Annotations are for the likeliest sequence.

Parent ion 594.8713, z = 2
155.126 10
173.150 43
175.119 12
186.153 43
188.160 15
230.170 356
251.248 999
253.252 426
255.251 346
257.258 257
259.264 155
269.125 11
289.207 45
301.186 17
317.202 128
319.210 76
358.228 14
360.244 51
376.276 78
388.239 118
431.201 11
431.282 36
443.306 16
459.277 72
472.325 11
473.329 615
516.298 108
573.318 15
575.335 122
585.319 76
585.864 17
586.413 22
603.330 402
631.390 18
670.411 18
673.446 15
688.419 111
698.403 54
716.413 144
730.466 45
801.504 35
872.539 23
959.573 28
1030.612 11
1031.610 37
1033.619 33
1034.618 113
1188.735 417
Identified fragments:
mz,ion
230.170,whole tag
289.207,a_1+
317.202,b_1+
360.244,a_2+
376.276,y_1+
388.239,b_2+
431.282,a_3+
459.277,b_3+
473.329,y_2+
516.298,b_4+
575.335,a_5+
585.319,b_5-H2O+
585.864,p-H2O++
586.413,y_3+
603.330,b_5+
673.446,y_4+
688.419,a_6+
698.403,b_6-H2O+
716.413,b_6+
730.466,y_5+
801.504,y_6+
872.539,y_7+
1188.735,p+
Candidates:
1. (tmt)-SAAGSIPK(tmt) (0.99)
Modifications: a TMT 6/10/11-plex tag on the N-terminus and a TMT 6/10/11-plex tag on K8 | Elemental formula: C47[13C]8H95N11[15N]2O15 | Error: +0.1 ppm | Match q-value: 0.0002 | Precursor neutral mass: 1187.728 Da | Stretches of unproven order: none

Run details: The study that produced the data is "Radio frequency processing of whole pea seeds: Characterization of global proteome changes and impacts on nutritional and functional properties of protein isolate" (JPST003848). Material from Lathyrus oleraceus subsp. oleraceus was analysed. Sample details: material: seed protein isolate. Cleaved with trypsin. For these measurements the instrument was Q Exactive.